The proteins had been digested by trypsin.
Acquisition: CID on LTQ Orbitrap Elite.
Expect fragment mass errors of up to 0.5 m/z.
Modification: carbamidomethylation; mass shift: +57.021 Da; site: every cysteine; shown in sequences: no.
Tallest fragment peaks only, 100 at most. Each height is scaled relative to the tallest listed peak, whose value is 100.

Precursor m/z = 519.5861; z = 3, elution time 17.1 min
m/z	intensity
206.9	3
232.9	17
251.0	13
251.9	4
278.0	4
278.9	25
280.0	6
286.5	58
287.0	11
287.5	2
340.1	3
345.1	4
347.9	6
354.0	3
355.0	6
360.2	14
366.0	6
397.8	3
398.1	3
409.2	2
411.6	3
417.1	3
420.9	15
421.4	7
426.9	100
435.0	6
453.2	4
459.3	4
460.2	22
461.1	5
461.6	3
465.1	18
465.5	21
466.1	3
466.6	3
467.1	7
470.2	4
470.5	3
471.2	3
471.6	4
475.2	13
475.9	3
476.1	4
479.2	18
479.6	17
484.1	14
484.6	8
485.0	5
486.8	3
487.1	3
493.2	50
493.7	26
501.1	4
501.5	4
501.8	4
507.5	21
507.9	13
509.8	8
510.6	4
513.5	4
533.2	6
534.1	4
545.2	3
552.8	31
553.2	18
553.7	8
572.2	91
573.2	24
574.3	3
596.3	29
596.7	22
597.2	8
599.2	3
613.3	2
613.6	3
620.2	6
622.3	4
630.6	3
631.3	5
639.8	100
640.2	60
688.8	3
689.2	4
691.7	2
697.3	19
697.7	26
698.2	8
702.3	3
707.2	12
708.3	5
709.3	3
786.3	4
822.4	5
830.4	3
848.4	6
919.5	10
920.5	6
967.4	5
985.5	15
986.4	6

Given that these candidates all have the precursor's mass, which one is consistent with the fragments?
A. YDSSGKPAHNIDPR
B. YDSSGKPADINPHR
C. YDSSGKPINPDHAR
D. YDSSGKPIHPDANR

D, YDSSGKPIHPDANR.

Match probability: 99%
Ions assigned:
ion	m/z
a2	251.0
b2	278.9
y5^2	286.5
y3	360.2
b3	366.0
y12^3	426.9
b4	453.2
y8^2	460.2
y13^3	465.5
y4	475.2
b9^2	493.2
y10^2	552.8
y5	572.2
y5 13C	573.2
y11^2	596.3
y12^2	639.8
y13^2	697.7
y7	822.4
b8	848.4
y8	919.5
y8 13C	920.5
b9	985.5
b9 13C	986.4